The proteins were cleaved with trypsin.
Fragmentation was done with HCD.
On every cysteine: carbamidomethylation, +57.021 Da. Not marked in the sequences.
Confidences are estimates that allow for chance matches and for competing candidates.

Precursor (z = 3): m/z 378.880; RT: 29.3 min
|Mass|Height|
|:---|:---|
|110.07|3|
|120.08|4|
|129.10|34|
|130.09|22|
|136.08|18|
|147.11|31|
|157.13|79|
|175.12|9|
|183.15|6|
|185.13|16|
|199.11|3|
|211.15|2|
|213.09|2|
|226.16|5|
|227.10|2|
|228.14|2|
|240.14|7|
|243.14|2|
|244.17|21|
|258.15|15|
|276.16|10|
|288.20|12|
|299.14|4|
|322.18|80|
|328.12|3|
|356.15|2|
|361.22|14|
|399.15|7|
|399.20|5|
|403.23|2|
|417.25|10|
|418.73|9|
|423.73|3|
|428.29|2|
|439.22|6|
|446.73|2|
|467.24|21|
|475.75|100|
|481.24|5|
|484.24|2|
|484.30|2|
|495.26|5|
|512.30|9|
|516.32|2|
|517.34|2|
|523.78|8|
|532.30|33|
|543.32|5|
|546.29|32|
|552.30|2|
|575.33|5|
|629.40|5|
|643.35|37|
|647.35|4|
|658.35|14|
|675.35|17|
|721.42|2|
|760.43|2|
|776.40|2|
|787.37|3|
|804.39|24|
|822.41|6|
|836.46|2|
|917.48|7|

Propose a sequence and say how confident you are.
{"ALKEFEQ(+0.98)LR": 0.99}

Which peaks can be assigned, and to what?
475.75: y7++ | 157.13: a2 | 532.30: y8++ | 546.29: y4 | 804.39: y6-H2O | 467.24: y7-NH3++ | 675.35: y5-H2O | 185.13: b2 | 258.15: int(KE) | 288.20: y2 | 417.25: y3 | 175.12: y1 | 523.78: y8-NH3++ | 240.14: int(KE-H2O) | 822.41: y6 | 120.08: immonium F | 243.14: int(Q(+0.98)L)

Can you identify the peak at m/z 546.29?
m/z 546.29 is labelled y4, which refers to the last 4 residues (EQLR), charge 1+.

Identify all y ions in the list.
y1, y2, y3, y4, y6, y7 and y8.